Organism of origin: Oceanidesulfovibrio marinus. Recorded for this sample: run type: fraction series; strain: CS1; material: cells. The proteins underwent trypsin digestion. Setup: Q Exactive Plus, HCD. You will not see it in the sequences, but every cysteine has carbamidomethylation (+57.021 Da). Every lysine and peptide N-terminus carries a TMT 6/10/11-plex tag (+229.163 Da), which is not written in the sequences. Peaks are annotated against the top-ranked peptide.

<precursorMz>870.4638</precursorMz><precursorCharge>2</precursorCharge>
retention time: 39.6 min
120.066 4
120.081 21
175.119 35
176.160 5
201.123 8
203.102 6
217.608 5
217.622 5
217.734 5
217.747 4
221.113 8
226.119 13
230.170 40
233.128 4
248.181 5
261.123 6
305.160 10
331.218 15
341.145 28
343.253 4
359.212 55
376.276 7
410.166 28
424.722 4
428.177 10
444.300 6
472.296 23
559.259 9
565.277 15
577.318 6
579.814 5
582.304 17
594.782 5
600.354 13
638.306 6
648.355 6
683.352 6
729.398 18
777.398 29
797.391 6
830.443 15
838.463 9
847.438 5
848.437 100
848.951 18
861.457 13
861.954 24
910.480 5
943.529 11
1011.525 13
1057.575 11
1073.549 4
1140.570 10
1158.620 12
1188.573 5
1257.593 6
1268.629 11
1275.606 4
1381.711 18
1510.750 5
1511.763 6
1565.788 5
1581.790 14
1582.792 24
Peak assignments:
- 120.081: immonium F
- 175.119: y1
- 230.170: cleaved tag
- 233.128: int(PY-CO)
- 261.123: int(PY)
- 305.160: y2-NH3
- 331.218: a1
- 359.212: b1
- 444.300: a2
- 472.296: b2
- 565.277: y4-NH3
- 582.304: y4
- 600.354: b3
- 683.352: y5
- 729.398: b4
- 797.391: y6
- 830.443: b5
- 861.457: precursor-H2O²⁺
- 861.954: precursor-NH3²⁺
- 910.480: y7
- 943.529: b6
- 1011.525: y8
- 1057.575: b7
- 1140.570: y9
- 1158.620: b8
- 1268.629: y10
- 1381.711: y11
- 1565.788: b11
Possible sequences:
  ELQETLNTPYFR	high
Elemental formula: C76[13C]4H123N18[15N]O24; Theoretical neutral mass: 1738.9093 Da; Error: +2.2 ppm; Explained intensity: 51%; Bond coverage: 9 of 11; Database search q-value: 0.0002; Protein match: Glycerol-3-phosphate dehydrogenase [NAD(P)+] (gpsA, A0ABX6NHU0); Position in protein: 162-173; Protein's organism: Oceanidesulfovibrio marinus; Observed mass: 1738.913 Da; Order not fixed by the main ion series: P9-F11